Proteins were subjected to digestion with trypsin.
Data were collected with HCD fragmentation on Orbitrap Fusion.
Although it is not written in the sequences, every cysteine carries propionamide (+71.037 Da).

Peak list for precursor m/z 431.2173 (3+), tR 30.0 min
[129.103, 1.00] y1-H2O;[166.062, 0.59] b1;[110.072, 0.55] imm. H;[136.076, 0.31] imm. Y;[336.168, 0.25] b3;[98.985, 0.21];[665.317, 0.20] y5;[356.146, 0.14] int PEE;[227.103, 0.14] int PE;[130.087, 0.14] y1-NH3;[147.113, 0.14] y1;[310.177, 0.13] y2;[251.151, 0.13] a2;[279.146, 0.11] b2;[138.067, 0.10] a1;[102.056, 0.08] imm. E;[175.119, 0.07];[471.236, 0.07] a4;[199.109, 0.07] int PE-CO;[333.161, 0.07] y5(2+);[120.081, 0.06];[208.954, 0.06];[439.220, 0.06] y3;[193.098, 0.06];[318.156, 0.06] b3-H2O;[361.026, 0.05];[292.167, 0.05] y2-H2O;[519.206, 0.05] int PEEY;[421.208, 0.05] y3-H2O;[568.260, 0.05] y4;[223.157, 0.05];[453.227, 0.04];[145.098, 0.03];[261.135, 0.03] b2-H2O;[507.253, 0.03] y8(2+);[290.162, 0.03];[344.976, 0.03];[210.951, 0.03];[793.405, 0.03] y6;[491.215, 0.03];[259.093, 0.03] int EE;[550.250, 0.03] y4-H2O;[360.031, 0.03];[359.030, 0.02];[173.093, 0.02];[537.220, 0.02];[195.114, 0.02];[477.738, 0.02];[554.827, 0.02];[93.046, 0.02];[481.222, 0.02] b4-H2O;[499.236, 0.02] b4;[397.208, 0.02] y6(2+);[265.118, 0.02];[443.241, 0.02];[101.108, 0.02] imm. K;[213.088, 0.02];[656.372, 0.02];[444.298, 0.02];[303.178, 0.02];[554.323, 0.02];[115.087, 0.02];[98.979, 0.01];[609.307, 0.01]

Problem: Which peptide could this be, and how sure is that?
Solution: [Formyl]-HLGYKPEEYK, fairly high, 90%